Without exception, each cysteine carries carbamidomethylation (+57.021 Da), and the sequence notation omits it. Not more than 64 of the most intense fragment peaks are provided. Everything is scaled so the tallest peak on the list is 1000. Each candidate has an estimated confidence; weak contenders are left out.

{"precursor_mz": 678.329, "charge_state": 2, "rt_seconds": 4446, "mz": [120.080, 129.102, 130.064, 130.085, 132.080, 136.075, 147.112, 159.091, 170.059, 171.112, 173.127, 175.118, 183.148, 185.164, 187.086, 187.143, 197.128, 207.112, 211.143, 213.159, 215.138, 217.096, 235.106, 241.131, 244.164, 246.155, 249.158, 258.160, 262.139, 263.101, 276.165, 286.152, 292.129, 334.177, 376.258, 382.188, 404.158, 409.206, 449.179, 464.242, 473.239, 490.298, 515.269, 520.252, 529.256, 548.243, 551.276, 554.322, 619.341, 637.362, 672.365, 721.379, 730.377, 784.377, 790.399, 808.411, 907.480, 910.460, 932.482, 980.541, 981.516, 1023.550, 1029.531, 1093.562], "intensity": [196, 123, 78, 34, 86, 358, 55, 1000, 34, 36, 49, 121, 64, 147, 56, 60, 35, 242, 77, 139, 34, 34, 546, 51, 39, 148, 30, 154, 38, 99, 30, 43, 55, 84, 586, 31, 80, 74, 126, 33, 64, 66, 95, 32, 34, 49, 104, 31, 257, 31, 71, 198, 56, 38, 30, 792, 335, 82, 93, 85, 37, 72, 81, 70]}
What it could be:
  N[+0.9840]FWVSGLSSTTR (confidence 0.98)
Modified residues: deamidation on N1
Molecular formula: C60H90N16O20
Explained intensity: 49%
Protein match: Scaffold attachment factor B1 (Safb, D3YXK2)
Species: Mus musculus
Annotated peaks:
159.09  Imm-W
808.41  y8
235.11  a2
907.48  y9
721.38  y7
120.08  Imm-F
258.16  WV-CO internal
449.18  b3
175.12  y1
551.28  y5
263.10  b2
1093.56  y10
548.24  b4
286.15  WV internal
171.11  GL internal
464.24  y4
520.25  a4
276.17  y2
790.40  y8-H2O

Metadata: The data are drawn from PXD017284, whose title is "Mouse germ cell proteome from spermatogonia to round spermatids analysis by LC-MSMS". Biological source: Mus musculus. Experimental condition: material: male germ cells; fraction: fraction 4. The digesting enzyme was trypsin. Acquired on Q Exactive HF with HCD.